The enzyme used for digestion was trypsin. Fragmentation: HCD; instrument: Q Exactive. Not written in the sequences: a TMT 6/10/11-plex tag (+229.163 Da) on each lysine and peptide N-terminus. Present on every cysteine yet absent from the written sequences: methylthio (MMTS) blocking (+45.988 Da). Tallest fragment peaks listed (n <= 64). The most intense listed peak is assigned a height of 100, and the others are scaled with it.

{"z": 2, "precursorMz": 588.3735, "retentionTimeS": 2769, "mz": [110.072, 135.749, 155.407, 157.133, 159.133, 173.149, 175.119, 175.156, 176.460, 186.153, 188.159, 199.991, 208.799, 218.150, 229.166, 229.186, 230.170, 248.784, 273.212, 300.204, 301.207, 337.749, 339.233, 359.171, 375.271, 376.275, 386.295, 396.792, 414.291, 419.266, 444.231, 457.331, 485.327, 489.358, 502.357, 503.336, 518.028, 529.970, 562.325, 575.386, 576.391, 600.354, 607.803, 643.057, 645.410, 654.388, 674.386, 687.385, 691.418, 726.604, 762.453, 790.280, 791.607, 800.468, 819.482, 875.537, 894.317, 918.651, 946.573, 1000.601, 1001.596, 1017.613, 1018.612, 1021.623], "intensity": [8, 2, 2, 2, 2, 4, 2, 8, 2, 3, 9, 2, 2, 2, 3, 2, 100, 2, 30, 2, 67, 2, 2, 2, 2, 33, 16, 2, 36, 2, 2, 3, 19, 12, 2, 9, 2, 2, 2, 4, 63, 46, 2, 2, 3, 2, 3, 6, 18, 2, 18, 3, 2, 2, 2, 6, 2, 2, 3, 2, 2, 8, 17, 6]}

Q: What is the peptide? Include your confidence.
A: AIAN(+0.98)SLK
Estimated confidence: 99%

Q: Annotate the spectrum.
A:
intact tag: 230.170
a1: 273.212
b1: 301.207
y1: 376.275
a2: 386.295
b2: 414.291
a3: 457.331
b3: 485.327
y2: 489.358
y3: 576.391
b4: 600.354
y4-17: 674.386
b5: 687.385
y4: 691.418
y5: 762.453
b6: 800.468
y6: 875.537

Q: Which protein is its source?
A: ATP synthase peripheral stalk subunit d (ATP5PD, G1T9N2), residues 26 to 32.